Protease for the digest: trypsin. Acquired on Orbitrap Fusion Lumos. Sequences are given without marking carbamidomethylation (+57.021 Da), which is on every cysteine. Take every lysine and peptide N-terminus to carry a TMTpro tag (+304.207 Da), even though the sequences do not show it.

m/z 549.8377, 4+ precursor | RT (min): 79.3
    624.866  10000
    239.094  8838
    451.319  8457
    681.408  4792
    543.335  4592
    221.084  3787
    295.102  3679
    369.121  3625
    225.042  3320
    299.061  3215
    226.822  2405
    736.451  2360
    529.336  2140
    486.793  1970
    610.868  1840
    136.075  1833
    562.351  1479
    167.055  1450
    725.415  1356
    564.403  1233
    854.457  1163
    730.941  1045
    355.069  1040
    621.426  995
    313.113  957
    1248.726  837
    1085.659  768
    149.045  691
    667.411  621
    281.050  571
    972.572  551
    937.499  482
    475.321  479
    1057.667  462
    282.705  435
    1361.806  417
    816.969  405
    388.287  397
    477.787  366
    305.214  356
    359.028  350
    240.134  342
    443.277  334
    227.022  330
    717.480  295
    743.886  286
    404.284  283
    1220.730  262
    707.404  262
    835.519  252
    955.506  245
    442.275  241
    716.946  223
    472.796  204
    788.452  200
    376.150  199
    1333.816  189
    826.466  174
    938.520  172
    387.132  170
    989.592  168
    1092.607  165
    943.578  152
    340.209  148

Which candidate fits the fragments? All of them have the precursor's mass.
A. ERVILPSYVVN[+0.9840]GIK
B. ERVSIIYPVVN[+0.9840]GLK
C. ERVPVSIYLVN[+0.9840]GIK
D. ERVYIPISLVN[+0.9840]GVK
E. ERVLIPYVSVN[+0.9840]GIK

Pick C, ERVPVSIYLVN[+0.9840]GIK.

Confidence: confident, 99%
Fragment annotation: 136.075 [Y immonium] | 282.705 [y2(2+)] | 305.214 [intact tag] | 443.277 [b5(2+)] | 451.319 [y1] | 477.787 [b6-18(2+)] | 486.793 [b6(2+)] | 543.335 [b7(2+)] | 564.403 [y2] | 621.426 [y3] | 624.866 [b8(2+)] | 681.408 [b9(2+)] | 730.941 [b10(2+)] | 736.451 [y4] | 788.452 [b11(2+)] | 816.969 [b12(2+)] | 835.519 [y5] | 972.572 [b6] | 1057.667 [a7] | 1085.659 [b7] | 1220.730 [a8] | 1248.726 [b8] | 1333.816 [a9] | 1361.806 [b9]